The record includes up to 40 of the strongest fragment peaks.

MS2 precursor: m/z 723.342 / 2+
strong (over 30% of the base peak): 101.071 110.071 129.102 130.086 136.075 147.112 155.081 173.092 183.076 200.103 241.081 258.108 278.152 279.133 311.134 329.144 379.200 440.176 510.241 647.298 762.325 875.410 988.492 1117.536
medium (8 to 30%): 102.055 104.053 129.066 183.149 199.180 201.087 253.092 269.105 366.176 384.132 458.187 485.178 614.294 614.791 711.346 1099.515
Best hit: EAQELVDHM[+15.9949]VMK (prob. 0.98)
Molecular formula: C60H100N16O21S2
Calculated monoisotopic mass: 1444.6690 Da
Backbone bonds with an ion: 6 of 11
Observed mass: 1444.669 Da
Order not shown by the fragments: E1-A2, V6-V10
Explained peaks:
- imm. Q, 101.07
- b_3-H2O, 311.13
- y_1, 147.11
- y_7, 875.41
- b_2-H2O, 183.08
- internal-QE, 258.11
- y_8, 988.49
- y_1-H2O, 129.10
- a_2, 173.09
- b_4-H2O, 440.18
- internal-AQ, 200.10
- y_1-NH3, 130.09
- b_3, 329.14
- y_2, 278.15
- imm. H, 110.07
- y_9, 1117.54
- y_10-NH3^2, 614.79
- imm. M, 104.05
- b_4, 458.19
- internal-DH, 253.09
- a_1, 102.06
- y_10-H2O^2, 614.29
- y_9-H2O, 1099.52
- b_2, 201.09

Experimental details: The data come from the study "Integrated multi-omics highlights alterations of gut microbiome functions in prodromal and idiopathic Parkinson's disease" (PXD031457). Recorded for this sample: organism: human gut metagenome; material: feces. The proteins had been digested by trypsin. The data come from Q Exactive HF.